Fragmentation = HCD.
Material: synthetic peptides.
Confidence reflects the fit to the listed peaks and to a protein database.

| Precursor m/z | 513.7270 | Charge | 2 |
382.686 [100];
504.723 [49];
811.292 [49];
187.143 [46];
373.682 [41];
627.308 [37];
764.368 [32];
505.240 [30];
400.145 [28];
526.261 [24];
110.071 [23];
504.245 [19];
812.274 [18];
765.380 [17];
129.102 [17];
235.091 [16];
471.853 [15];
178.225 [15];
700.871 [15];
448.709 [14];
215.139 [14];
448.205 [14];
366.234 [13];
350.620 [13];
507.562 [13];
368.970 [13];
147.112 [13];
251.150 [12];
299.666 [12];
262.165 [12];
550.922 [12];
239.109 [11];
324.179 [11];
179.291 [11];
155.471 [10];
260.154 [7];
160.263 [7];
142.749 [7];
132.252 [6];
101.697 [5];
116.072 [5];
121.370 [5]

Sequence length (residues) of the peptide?
8 residues.

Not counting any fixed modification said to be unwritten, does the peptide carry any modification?
The answer is no.

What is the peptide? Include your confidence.
MMHTTSYR (confidence 98%)

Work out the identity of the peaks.
- immonium H, 110.071
- a2, 235.091
- y6-H2O(2+), 373.682
- y6(2+), 382.686
- b3, 400.145
- y7(2+), 448.205
- y7(2+) 13C, 448.709
- parent-H2O(2+), 504.723
- y4, 526.261
- y5, 627.308
- y6, 764.368

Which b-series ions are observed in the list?
b3.

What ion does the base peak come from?
For m/z 382.686, the assignment is y6(2+): the last 6 residues (HTTSYR), charge 2+.